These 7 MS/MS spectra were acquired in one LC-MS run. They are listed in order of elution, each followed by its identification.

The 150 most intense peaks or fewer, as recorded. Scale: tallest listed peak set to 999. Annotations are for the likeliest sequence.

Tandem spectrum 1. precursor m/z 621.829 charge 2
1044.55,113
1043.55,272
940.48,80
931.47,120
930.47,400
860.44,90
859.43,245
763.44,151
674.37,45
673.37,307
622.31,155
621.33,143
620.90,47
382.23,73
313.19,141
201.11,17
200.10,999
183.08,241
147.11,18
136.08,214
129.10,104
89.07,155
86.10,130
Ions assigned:
b2	200.10
y9	930.47
y6	673.37
y10	1043.55
y8	859.43
b2-NH3	183.08
b3	313.19
immonium L/I	86.10
y9 iso1	931.47
y10 iso1	1044.55
y1-H2O	129.10
y8 iso1	860.44
y6 iso1	674.37
y1	147.11
b2 iso1	201.11
Likeliest peptide: AQIAGEPQGMLK
Conf.: highly likely, 90%
PTMs: none
Bond coverage: 5 of 11
Measured neutral mass: 1241.643 Da

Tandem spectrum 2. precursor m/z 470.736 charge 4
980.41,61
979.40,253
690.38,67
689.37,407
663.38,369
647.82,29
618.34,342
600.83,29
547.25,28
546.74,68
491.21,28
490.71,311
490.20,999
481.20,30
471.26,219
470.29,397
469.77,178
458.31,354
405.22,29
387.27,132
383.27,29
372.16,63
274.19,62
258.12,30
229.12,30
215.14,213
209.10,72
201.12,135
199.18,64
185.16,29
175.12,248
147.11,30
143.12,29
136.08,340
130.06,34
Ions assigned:
b10++	490.20
y6	689.37
y4	458.31
y5	618.34
b10++ iso1	490.71
b10	979.40
y1	175.12
int. DL-CO	201.12
y3	387.27
b2	209.10
b11++	546.74
y6 iso1	690.38
y2	274.19
b10 iso1	980.41
b10-H2O++	481.20
int. DL	229.12
b10++ iso2	491.21
b11++ iso1	547.25
Likeliest peptide: AHSGHMATADLVAC[+57.0215]AIVR
Conf.: almost certain, 99%
PTMs: carbamidomethylation on C14
Bond coverage: 9 of 17
Measured neutral mass: 1878.915 Da

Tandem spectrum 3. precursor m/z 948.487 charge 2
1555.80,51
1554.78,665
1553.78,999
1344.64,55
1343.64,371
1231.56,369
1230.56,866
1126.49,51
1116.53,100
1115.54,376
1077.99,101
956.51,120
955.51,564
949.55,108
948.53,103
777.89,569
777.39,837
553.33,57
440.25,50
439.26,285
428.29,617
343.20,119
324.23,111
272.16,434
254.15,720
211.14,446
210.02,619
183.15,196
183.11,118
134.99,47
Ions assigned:
y14	1553.78
y11	1230.56
y14++	777.39
b3-H2O	254.15
y14 iso1	1554.78
y4	428.29
y14++ iso1	777.89
y9	955.51
int. PL	211.14
b3	272.16
y10	1115.54
y12	1343.64
y11 iso1	1231.56
int. PLID	439.26
int. PL-CO	183.15
y9 iso1	956.51
b4	343.20
b2-H2O	183.11
int. PLI	324.23
b6	553.33
y12 iso1	1344.64
b5	440.25
Likeliest peptide: ISAAPLIDC[+57.0215]PAC[+57.0215]QAPALK
Conf.: highly likely, 90%
PTMs: carbamidomethylation on C9 and carbamidomethylation on C12
Bond coverage: 8 of 17
Measured neutral mass: 1894.959 Da

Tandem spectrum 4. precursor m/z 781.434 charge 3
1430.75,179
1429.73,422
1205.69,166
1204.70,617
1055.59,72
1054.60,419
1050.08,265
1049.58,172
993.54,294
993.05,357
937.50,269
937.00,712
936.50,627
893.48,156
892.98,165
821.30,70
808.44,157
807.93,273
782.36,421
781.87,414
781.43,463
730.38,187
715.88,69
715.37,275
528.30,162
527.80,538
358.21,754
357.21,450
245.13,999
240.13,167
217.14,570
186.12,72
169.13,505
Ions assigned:
b2	245.13
b3	358.21
y18++ iso1	937.00
y18++	936.50
a2	217.14
y10++	527.80
p+++	781.43
y13	1429.73
y10	1054.60
y19++	993.05
y13++	715.37
y15++	807.93
y18++ iso2	937.50
y20++ iso1	1050.08
y7	730.38
y20++	1049.58
y17++	892.98
y10++ iso1	528.30
y17++ iso1	893.48
int. GK	186.12
Likeliest peptide: LMLLSGIGKPYDPVKNEGVVGR
Conf.: highly likely, 90%
PTMs: none
Bond coverage: 8 of 21
Measured neutral mass: 2341.280 Da

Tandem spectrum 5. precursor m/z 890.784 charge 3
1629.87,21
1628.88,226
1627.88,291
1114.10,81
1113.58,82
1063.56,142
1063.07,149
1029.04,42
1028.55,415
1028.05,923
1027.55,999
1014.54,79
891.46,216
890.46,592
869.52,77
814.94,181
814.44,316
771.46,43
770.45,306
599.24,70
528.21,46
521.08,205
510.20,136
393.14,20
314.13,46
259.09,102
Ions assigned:
y19++	1027.55
y19++ iso1	1028.05
y19++ iso2	1028.55
y15++	814.44
y7	770.45
y15	1627.88
y15 iso1	1628.88
y15++ iso1	814.94
y20++	1063.07
y20++ iso1	1063.56
b2	259.09
y21++	1113.58
y8	869.52
b5-H2O	599.24
int. PES	314.13
b4-H2O	528.21
y7 iso1	771.46
y19++ iso3	1029.04
y15 iso2	1629.87
Likeliest peptide: EEWTAPESLPFGEQTVVPLRAGEK
Conf.: highly likely, 90%
PTMs: none
Bond coverage: 7 of 23
Measured neutral mass: 2669.330 Da

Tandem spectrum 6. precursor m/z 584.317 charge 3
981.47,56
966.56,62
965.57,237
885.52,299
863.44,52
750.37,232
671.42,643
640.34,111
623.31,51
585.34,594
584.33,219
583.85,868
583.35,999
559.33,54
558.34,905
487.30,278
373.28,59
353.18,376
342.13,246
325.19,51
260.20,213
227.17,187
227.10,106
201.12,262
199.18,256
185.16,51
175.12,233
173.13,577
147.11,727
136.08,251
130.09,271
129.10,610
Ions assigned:
y5	558.34
y6	671.42
y8	885.52
y4	487.30
a2	199.18
int. PED	342.13
y1	175.12
b2	227.17
b7	640.34
int. PE	227.10
b10	981.47
y5 iso1	559.33
b7-NH3	623.31
Likeliest peptide: LLANGGNPEDVLAQLAR
Conf.: almost certain, 99%
PTMs: none
Bond coverage: 8 of 16
Measured neutral mass: 1749.929 Da

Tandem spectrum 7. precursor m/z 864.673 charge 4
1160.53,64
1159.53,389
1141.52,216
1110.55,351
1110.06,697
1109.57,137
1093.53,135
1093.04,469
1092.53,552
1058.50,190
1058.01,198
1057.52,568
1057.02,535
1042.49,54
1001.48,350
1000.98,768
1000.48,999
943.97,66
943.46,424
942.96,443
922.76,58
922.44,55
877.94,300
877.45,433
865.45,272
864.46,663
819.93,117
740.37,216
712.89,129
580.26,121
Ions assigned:
y18++	1000.48
y18++ iso1	1000.98
y19++ iso1	1057.52
y20++	1092.53
y19++	1057.02
y20++ iso1	1093.04
y17++	942.96
y16++	877.45
y17++ iso1	943.46
b11	1159.53
y18++ iso2	1001.48
y16++ iso1	877.94
b11-H2O	1141.52
y19++ iso2	1058.01
y20++ iso2	1093.53
y13++	712.89
y15++	819.93
b11 iso1	1160.53
Likeliest peptide: LPGQEPSFSDTLALDMDDVEASLAGPKRPQDR
Conf.: highly likely, 90%
PTMs: none
Bond coverage: 8 of 31
Measured neutral mass: 3454.663 Da

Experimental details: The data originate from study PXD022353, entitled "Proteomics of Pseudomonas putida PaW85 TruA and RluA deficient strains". The sample comes from Pseudomonas putida KT2440. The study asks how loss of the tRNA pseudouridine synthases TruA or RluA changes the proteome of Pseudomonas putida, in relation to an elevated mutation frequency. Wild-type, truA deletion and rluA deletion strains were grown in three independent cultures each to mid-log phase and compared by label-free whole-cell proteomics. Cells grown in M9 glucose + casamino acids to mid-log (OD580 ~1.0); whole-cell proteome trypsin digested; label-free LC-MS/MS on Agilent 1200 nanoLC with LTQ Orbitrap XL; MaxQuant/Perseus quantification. The digest was prepared with trypsin. Run on LTQ Orbitrap XL.